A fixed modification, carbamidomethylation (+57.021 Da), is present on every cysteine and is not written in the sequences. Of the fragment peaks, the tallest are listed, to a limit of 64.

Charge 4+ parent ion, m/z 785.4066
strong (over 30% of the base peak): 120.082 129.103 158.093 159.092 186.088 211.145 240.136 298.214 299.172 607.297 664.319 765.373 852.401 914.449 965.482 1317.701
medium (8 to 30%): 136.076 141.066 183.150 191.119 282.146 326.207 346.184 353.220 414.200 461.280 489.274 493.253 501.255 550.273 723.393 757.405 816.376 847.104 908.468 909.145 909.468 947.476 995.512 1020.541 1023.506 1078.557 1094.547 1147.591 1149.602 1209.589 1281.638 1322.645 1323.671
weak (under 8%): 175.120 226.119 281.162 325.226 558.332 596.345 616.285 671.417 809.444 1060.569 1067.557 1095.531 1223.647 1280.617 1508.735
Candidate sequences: {"NALDWASRPPNVWADKPAAIISTGGGFGGGR": 0.99}
Modified residues: none
Calculated mass: 3137.5795 Da
Precursor error: +5.7 ppm
Matched intensity: 72%
Cleavages seen: 19 of 30
Measured neutral mass: 3137.597 Da
Assignments: y1 (175.120), y4 (346.184), y5 (493.253), y6 (550.273), y7 (607.297), y8 (664.319), y9 (765.373), y10 (852.401), y11 (965.482), y12 (1078.557), y13 (1149.602), y15 (1317.701), y16++ (723.393), y19++ (909.468), y26+++ (847.104), y27+++ (909.145), y28+++ (947.476), b2 (186.088), b3 (299.172), b4 (414.200), b8 (914.449), b18++ (995.512), b26++ (1323.671), y12-H2O (1060.569), b3-H2O (281.162), b3-NH3 (282.146), a2 (158.093), PAA internal (240.136), AII internal (298.214), PAAI internal (353.220), WASR internal (501.255), imm. F (120.082), imm. W (159.092)

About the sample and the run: Derived from Arabidopsis thaliana. Recorded for this sample: strain: Col-0; genotype: wild type; material: seedlings (cotyledons); treatment: lincomycin; time: 6 days after sowing; extract: soluble protein fraction. Digestion enzyme: trypsin. The instrument in this experiment was Q Exactive.